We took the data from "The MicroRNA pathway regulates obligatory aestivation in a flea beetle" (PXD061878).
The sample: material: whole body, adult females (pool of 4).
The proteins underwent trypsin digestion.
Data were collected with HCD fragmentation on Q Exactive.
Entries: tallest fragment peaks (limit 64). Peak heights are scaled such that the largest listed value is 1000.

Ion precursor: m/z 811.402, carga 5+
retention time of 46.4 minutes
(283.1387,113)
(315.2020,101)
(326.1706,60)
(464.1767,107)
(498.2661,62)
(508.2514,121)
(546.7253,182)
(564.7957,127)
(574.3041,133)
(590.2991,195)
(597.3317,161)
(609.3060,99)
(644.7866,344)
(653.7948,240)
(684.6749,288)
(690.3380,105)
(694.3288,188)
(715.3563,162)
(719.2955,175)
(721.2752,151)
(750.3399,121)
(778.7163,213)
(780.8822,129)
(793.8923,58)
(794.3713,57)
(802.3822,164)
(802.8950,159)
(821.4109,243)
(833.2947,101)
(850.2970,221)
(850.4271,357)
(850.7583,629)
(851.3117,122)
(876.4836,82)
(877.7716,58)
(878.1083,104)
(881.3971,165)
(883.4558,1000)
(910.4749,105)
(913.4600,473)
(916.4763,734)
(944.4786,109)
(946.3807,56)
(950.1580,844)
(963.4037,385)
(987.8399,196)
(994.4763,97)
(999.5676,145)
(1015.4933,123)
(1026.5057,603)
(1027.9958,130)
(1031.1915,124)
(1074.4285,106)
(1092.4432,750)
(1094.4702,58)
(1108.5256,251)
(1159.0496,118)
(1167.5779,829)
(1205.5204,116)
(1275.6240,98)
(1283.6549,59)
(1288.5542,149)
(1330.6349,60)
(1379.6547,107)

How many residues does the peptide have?
Number of residues: 36.

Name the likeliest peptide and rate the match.
YGQDQEEIEITVVSKPGQPEGPLEVSDIHKDNC[+57.0215]TLK
ID confidence: 0.99

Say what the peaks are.
283.1387 int PGQ; 315.2020 int VSK; 464.1767 b4; 508.2514 y8++; 564.7957 y9++; 590.2991 y15+++; 609.3060 y16+++; 684.6749 y18+++; 715.3563 y12++; 721.2752 b6; 750.3399 y6; 778.7163 y21+++; 821.4109 y22+++; 833.2947 b7-NH3; 850.4271 y23+++; 850.7583 y23+++ iso1; 883.4558 y24+++; 913.4600 y16++; 916.4763 y25+++; 946.3807 b8-NH3; 950.1580 y26+++; 963.4037 b8; 987.8399 y27+++; 1015.4933 y8; 1026.5057 y18++; 1074.4285 b9-H2O; 1092.4432 b9; 1159.0496 y21-NH3++; 1167.5779 y21++; 1205.5204 b10; 1288.5542 b11-H2O; 1330.6349 y11

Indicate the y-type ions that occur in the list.
y6, y8, y9, y11, y12, y15, y16, y18, y21, y22, y23, y24, y25, y26 and y27.

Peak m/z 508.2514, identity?
m/z 508.2514 = y8++; the last 8 residues (HKDNCTLK), charge 2+.

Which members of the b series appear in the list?
b4, b6, b8, b9 and b10.